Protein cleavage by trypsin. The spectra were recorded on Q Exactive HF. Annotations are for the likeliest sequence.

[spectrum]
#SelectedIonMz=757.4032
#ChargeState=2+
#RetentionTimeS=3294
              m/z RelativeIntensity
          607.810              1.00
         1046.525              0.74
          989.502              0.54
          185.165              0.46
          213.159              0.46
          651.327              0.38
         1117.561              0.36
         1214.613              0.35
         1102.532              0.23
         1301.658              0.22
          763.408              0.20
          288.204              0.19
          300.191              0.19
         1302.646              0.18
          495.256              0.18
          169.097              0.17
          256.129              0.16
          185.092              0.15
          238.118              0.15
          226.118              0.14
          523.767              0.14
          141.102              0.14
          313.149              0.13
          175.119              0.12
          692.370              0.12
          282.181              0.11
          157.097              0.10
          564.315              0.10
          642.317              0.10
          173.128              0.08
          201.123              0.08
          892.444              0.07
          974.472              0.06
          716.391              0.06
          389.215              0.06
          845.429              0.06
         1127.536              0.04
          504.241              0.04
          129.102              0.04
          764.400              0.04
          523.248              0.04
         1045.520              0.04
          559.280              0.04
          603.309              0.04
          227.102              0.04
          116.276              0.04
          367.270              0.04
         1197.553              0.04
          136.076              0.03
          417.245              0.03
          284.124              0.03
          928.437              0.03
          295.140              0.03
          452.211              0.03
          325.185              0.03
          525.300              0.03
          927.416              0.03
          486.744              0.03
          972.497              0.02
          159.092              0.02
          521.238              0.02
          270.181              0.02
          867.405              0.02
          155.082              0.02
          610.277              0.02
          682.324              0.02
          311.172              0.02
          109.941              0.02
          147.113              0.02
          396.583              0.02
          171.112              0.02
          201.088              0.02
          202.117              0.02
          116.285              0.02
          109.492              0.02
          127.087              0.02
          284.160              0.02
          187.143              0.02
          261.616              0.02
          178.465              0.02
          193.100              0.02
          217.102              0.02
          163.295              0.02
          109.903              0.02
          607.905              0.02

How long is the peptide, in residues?
14 residues.

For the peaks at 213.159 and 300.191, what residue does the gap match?
Delta = 87.032; match: serine (S) (residue mass 87.032).

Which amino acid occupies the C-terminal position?
Arginine (R).

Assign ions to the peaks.
internal GP-28 (127.087); internal PA-28 (141.102); internal GP (155.082); internal SP-28 (157.097); internal PA (169.097); internal LS-28 (173.128); y1 (175.119); internal SP (185.092); a2 (185.165); internal EA (201.088); internal LS (201.123); b2 (213.159); internal PAG (226.118); internal PE (227.102); internal SPA-18 (238.118); internal SPA (256.129); b3-18 (282.181); internal GPE (284.124); y2 (288.204); b3 (300.191); internal SPAG (313.149); y3 (417.245); internal PAGPE (452.211); y8-17^2+ (486.744); y8^2+ (495.256); internal PAGPEA (523.248); y9^2+ (523.767); b6 (525.300); y10^2+ (559.280); y4 (564.315); y11^2+ (607.810); y12-18^2+ (642.317); y12^2+ (651.327); y5 (692.370); y6 (763.408); y7 (892.444); y8 (989.502); y9 (1046.525); y10 (1117.561); y11 (1214.613)

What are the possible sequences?
VLSPAGPEAQFELR (high)
Likely co-fragmented peptide: LVSIGAEEIVDGNAK, 2+, precursor 757.91. Ions: y1 (147.113); y4 (389.215); y5 (504.241); y6 (603.309); y7 (716.391); y8 (845.429); y9 (974.472); y10 (1045.520); y11 (1102.532); y13 (1302.646)